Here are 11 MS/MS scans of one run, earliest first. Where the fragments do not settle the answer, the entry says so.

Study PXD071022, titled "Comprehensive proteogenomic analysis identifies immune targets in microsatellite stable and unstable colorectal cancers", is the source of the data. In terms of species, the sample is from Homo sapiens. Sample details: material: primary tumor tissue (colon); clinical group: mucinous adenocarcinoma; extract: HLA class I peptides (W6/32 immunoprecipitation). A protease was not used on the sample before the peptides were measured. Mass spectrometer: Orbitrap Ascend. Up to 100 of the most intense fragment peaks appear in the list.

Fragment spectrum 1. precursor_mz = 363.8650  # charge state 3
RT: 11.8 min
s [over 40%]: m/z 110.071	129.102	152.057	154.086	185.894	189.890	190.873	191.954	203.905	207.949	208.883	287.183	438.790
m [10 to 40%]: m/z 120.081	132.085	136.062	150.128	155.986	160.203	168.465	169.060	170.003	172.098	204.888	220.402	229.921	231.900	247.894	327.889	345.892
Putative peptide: not identified

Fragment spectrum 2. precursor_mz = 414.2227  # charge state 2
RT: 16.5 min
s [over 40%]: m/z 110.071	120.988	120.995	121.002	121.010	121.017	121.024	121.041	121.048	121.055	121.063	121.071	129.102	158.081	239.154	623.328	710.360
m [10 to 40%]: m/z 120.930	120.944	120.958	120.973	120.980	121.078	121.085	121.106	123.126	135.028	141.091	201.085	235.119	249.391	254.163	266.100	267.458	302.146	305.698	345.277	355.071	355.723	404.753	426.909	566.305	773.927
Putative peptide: RPPSGAGSV, 0.65
Fragment ions: 254.163 b2 +RP; 566.305 b6; 623.328 b7 +G; 710.360 b8 +S

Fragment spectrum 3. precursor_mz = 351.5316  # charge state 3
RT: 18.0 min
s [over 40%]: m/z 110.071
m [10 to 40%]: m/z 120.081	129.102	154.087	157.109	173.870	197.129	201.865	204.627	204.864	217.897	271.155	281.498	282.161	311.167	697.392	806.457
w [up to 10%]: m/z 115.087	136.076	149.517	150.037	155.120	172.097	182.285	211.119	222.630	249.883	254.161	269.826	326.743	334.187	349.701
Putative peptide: RPMRVGHVT, 0.60
Fragment ions: 254.161 b2 +RP; 271.155 b4^2 +MR; 697.392 b6 +VG; 110.071 imm(H)

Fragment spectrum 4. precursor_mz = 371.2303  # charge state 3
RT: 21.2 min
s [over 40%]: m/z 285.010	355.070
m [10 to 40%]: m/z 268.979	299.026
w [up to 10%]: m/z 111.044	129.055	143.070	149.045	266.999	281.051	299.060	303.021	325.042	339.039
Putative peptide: no peptide assigned

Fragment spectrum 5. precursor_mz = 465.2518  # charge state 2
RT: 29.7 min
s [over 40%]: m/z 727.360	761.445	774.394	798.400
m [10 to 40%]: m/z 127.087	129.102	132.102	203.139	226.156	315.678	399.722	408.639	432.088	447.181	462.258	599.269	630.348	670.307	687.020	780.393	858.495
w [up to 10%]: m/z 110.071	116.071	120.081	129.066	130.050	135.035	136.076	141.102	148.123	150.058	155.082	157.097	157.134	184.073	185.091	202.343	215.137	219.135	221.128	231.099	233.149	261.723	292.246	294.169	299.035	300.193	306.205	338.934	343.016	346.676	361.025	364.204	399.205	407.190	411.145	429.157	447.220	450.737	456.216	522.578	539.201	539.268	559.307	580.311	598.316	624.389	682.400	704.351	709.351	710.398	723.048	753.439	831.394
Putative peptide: KPPSSTEAL, 0.80
Fragment ions: 132.102 y1 +L; 203.139 y2 +A; 704.351 y7; 226.156 b2 +KP; 598.316 b6; 727.360 b7 +E; 798.400 b8 +A; 580.311 b6-H2O; 709.351 b7-H2O; 780.393 b8-H2O; 599.269 int PPSSTE
Probable second peptide in the scan: APHRPAPAL (2+), giving 300.193 y3; 462.258 b4; 559.307 b5; 630.348 b6; 761.445 y7; 858.495 y8

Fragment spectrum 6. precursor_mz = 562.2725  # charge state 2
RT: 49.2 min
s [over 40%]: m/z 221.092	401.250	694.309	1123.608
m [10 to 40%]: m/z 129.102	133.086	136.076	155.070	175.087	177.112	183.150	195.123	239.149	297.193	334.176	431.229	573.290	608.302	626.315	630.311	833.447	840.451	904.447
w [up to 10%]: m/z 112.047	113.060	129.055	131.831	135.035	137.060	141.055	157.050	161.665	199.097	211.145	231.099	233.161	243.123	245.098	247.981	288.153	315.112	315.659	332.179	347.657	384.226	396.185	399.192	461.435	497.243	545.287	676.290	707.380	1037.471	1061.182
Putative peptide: none found

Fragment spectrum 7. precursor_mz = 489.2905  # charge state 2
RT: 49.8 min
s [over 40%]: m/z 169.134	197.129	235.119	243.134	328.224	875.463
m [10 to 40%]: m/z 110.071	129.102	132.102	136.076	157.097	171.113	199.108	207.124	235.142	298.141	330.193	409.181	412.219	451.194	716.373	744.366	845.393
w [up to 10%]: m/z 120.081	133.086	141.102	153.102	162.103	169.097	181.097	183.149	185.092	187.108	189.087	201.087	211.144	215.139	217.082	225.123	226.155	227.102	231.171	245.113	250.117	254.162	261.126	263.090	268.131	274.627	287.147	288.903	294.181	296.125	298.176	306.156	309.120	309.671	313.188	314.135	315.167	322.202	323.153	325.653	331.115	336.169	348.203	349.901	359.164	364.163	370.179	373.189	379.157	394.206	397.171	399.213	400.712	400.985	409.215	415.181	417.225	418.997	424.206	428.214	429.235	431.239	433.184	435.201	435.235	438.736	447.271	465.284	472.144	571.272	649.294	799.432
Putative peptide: none found
Part of the spectrum fits: TPSEPHPVL (2+), giving 132.102 y1; 199.108 b2; 231.171 y2; 328.224 y3; 415.181 b4; 465.284 y4; 649.294 b6; 875.463 y8

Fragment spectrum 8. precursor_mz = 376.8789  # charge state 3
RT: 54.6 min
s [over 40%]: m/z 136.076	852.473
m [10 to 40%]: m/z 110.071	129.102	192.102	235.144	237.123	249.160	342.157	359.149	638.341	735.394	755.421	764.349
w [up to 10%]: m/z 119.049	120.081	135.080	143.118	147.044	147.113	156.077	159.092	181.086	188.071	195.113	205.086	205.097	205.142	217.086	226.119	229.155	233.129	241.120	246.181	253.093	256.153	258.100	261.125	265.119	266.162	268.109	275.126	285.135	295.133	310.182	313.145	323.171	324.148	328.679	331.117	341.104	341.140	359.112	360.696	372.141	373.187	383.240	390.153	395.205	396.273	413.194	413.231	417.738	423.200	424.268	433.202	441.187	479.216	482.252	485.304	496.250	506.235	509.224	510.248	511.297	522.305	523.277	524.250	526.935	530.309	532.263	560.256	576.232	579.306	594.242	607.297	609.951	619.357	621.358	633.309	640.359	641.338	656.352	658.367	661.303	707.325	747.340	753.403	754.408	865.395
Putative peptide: IYPPQFHKV, 0.98
Fragment ions: 246.181 y2 +KV; 383.240 y3 +H; 530.309 y4 +F; 658.367 y5 +Q; 755.421 y6 +P; 852.473 y7 +P; 229.155 y2-NH3; 641.338 y5-NH3; 249.160 a2; 323.171 int PPQ; 373.187 int PQF; 413.194 int QFH; 413.231 int FHK; 510.248 int PQFH; 607.297 int PPQFH; 638.341 int PQFHK; 735.394 int PPQFHK; 110.071 imm(H); 120.081 imm(F); 136.076 imm(Y)
Probable second peptide in the scan: VYTGIDHHW (3+), giving 205.097 y1; 342.157 y2; 479.216 y3; 594.242 y4; 707.325 y5; 764.349 y6; 865.395 y7

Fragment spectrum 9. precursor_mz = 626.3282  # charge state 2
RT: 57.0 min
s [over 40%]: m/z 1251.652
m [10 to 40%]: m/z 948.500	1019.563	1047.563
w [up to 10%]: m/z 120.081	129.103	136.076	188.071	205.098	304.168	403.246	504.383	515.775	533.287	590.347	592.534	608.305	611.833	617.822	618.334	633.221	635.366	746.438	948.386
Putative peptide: RVFSQKSDVW, 0.98
Fragment ions: 205.098 y1 +W; 304.168 y2 +V; 403.246 b3 +RVF; 618.334 b5 +SQ; 746.438 b6 +K; 948.500 b8 +SD; 1047.563 b9 +V; 515.775 b9-NH3^2; 590.347 a5; 1019.563 a9; 617.822 p-NH3^2; 1251.652 p; 120.081 imm(F)

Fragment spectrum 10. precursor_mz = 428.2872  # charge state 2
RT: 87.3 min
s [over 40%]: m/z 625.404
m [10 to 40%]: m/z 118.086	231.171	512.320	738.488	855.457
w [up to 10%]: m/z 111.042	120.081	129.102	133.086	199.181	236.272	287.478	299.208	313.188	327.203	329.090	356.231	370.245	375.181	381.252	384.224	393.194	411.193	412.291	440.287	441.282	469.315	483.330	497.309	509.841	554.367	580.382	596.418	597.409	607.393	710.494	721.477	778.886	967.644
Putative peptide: KGLAAALLV, 0.95
Fragment ions: 118.086 y1 +V; 231.171 y2 +L; 299.208 b3 +KGL; 370.245 b4 +A; 441.282 b5 +A; 512.320 b6 +A; 625.404 b7 +L; 738.488 b8 +L; 607.393 b7-H2O; 597.409 a7; 710.494 a8; 313.188 int GLAA; 327.203 int LAAA

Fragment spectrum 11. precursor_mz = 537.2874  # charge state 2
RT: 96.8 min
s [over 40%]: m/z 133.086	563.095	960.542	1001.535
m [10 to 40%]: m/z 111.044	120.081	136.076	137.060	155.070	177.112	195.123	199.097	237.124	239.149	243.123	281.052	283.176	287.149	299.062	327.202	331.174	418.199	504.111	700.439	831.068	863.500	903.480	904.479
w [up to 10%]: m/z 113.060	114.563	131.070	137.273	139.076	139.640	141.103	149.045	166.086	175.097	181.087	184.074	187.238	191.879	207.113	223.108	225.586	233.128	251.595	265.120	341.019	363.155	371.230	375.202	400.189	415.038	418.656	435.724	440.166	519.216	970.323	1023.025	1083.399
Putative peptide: no peptide assigned